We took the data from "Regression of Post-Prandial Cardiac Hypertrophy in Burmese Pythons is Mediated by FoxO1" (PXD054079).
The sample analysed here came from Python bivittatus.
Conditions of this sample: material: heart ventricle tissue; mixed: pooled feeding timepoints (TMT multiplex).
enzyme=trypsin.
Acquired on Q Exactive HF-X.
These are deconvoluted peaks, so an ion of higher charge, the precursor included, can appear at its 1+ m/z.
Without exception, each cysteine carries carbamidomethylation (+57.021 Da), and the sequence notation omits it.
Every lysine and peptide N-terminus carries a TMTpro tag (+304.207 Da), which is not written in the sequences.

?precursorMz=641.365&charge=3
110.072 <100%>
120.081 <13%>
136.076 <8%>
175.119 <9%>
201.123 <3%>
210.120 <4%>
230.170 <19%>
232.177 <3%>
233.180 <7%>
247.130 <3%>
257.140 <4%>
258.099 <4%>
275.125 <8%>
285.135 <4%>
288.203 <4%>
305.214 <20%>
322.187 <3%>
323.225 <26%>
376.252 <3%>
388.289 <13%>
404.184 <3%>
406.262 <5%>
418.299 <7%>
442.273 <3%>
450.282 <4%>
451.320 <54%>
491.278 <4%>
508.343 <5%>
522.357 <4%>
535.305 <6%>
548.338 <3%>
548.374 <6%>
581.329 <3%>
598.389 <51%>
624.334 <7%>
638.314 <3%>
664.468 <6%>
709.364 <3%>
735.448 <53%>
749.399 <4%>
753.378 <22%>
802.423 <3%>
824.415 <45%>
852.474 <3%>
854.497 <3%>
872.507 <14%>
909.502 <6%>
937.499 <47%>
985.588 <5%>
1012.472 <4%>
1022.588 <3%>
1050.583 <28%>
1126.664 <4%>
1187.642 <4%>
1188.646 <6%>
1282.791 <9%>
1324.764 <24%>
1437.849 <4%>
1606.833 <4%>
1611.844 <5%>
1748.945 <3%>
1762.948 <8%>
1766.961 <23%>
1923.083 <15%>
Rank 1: TSMEALIHHFK (99%)
Molecular formula: C75[13C]14H142N18[15N]4O22S | Intensity explained: 63% | Backbone bonds with an ion: 9 of 10 | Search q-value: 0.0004 | Neutral mass: 1921.073 Da | Stretches of unproven order: S2-M3
Fragment annotation:
451.320: y1
598.389: y2
735.448: y3
872.507: y4
985.588: y5
406.262: b1
624.334: b3
753.378: b4
824.415: b5
937.499: b6
1050.583: b7
1187.642: b8
854.497: y4-H2O
909.502: a6
1022.588: a7
247.130: int HH-CO
257.140: int HF-CO
275.125: int HH
285.135: int HF
110.072: H immonium
120.081: F immonium
305.214: intact tag